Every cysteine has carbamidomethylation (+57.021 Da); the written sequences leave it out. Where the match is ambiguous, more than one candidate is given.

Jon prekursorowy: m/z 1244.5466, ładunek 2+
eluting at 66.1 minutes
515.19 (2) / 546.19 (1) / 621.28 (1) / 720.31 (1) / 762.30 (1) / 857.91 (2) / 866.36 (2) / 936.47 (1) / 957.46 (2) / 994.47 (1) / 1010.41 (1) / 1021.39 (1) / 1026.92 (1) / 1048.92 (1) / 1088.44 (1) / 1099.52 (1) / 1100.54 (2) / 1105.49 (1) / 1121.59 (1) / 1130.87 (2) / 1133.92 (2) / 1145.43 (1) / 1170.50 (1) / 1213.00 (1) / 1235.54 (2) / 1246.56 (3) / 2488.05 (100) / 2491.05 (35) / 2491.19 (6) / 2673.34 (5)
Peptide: FMAQATSEGSSEYYEDM(+15.99)ATLLK
How sure: 0.60
Other contenders: other (confidence 0.40)
Neutral mass: 2487.079 Da
Peak annotations: 720.31: b7-NH3, 866.36: b8, 936.47: y8, 1010.41: b10, 1099.52: y9, 1105.49: y20 2+, 1235.54: parent-H2O 2+, 2488.05: parent

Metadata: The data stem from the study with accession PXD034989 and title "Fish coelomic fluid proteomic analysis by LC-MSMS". Cleaved with trypsin. Acquisition instrument: timsTOF Pro.